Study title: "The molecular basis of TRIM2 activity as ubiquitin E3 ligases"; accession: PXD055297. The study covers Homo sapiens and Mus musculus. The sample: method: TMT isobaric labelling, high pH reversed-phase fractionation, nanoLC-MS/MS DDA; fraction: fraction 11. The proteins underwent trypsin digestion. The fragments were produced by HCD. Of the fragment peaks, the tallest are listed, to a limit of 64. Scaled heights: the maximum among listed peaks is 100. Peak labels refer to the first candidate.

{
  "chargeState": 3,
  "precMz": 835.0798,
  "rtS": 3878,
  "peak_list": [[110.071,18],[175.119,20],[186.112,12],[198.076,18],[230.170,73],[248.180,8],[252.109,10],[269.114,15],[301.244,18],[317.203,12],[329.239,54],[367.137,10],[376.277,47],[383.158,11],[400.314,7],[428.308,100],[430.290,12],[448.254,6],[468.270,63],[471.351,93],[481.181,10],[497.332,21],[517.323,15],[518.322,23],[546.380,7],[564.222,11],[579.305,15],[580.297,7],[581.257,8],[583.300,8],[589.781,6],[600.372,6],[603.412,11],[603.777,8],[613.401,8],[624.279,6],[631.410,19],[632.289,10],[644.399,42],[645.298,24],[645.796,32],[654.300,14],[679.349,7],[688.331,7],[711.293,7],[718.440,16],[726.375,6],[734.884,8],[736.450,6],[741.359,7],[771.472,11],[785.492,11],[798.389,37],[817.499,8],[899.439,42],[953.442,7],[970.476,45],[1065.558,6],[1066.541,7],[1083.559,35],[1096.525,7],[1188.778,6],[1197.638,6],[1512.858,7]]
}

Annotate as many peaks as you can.
175.119 is y1+ | 468.270 is y4+ | 583.300 is y5+ | 741.359 is y7+ | 798.389 is y8+ | 899.439 is y9+ | 970.476 is y10+ | 1083.559 is y11+ | 329.239 is b1+ | 428.308 is b2+ | 579.305 is b3+ | 726.375 is b4+ | 603.777 is b8++ | 654.300 is b9++ | 953.442 is y10-NH3+ | 1065.558 is y11-H2O+ | 1066.541 is y11-NH3+ | 645.298 is b9-H2O++ | 645.796 is b9-NH3++ | 301.244 is a1+ | 400.314 is a2+ | 252.109 is int(NH) | 367.137 is int(NHD) | 481.181 is int(NHDN) | 110.071 is imm. H | 230.170 is intact tag

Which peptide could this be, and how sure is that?
(+229.16)-VVC(+47.98)FNHDNTLLATGGTDGHVR (highly likely, 90%)

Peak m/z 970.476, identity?
m/z 970.476 represents y10+, namely the last 10 residues (ATGGTDGHVR), charge 1+.